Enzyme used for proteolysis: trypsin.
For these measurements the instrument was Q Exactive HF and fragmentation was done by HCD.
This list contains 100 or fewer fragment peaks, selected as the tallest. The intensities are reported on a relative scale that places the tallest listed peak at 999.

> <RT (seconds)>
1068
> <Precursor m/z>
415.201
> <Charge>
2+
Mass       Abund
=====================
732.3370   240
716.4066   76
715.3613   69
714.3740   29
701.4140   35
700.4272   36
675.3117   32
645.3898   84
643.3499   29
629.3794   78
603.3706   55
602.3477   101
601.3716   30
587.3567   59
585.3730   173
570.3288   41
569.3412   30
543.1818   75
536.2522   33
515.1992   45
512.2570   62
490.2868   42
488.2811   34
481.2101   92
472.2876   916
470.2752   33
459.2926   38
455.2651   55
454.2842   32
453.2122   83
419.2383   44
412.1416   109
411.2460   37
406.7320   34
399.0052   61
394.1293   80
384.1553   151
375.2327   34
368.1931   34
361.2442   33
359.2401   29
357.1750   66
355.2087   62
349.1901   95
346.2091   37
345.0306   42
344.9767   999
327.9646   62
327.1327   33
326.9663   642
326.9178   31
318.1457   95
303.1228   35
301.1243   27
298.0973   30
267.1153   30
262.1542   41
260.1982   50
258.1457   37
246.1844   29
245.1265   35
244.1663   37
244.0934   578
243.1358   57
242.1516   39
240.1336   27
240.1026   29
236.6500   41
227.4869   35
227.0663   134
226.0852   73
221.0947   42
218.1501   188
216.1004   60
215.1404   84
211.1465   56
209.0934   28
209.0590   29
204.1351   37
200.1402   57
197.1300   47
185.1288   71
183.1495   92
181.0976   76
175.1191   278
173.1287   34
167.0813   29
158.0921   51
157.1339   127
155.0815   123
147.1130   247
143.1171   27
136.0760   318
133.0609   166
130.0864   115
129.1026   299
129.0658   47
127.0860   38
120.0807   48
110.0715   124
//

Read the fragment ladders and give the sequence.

The neutral mass calculated from the precursor m/z 415.201 and charge 2+ is 828.387 Da.

From a start of water plus a proton (19.018), the y ions read from the C-terminal end:
y1 147.1130: +128.0952 = K
y2 218.1501: +71.0371 = A
y3 349.1901: +131.0400 = M
y4 512.2570: +163.0669 = Y
y5 675.3117: +163.0547 = Y
y6 732.3370: +57.0253 = G
From the final y ion to the whole peptide (MH+): 97.06 = P

b series (read from the N-terminus; start 1.007, a proton):
b2 155.0815: +154.0742 = a gap that could be G + P
b3 318.1457: +163.0642 = Y
b4 481.2101: +163.0644 = Y
From the final b ion to the whole peptide (MH+ minus water): 330.17 = a gap, not read here

PGYYMAK is the matched peptide, and its calculated mass is 828.384 Da.

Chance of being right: 0.99
Assigned peaks: a2 127.0860 | y1-H2O 129.1026 | y1-NH3 130.0864 | immonium Y 136.0760 | y1 147.1130 | b2 155.0815 | y2-H2O 200.1402 | y2 218.1501 | b3 318.1457 | y3 349.1901 | a4 453.2122 | b4 481.2101 | y4 512.2570 | y5 675.3117 | y6 732.3370